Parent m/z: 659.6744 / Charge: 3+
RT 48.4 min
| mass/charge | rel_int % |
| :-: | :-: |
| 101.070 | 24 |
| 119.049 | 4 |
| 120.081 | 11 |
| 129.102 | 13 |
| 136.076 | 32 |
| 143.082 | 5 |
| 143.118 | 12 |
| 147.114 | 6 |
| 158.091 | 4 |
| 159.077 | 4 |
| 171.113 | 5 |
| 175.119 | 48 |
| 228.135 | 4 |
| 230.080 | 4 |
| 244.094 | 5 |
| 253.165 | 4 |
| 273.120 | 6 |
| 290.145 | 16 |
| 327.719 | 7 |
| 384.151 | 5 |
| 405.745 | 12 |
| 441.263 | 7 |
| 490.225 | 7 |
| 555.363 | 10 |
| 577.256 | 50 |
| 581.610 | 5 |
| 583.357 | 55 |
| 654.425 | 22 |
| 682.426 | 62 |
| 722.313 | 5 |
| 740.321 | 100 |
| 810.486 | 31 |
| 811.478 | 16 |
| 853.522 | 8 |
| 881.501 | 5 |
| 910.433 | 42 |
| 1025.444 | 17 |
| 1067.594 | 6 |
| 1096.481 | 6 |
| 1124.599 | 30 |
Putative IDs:
* IRELAVQAAN[Deamidated]GIYSAEDR, 50%
* LRELAVQAAN[Deamidated]GIYSAEDR, 50%
Mass alone cannot separate the I and L versions.
Identified fragments under the best match: y1+ +R at 175.119, y2+ +D at 290.145, y4+ +AE at 490.225, y5+ +S at 577.256, y6+ +Y at 740.321, y8+ +GI at 910.433, y9+ +N[Deamidated] at 1025.444, y10+ +A at 1096.481, b5+ at 583.357, b6+ +V at 682.426, b7+ +Q at 810.486, b7++ at 405.745, b8++ +A at 441.263, b10+ +AN[Deamidated] at 1067.594, b11+ +G at 1124.599, y1-NH3+ at 158.091, y2-NH3+ at 273.120, y6-H2O+ at 722.313, b2-NH3+ at 253.165, a5+ at 555.363, a6+ at 654.425, internal AA at 143.082, internal AV-CO at 143.118, internal SA at 159.077, internal AV at 171.113, internal VQ at 228.135, internal AN[Deamidated]G at 244.094, immonium Q at 101.070, immonium Y at 136.076

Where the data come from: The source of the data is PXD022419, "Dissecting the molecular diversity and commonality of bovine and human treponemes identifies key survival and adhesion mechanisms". Experimental condition: material: cell pellet. The proteins had been digested by trypsin. Instrument used: Q Exactive.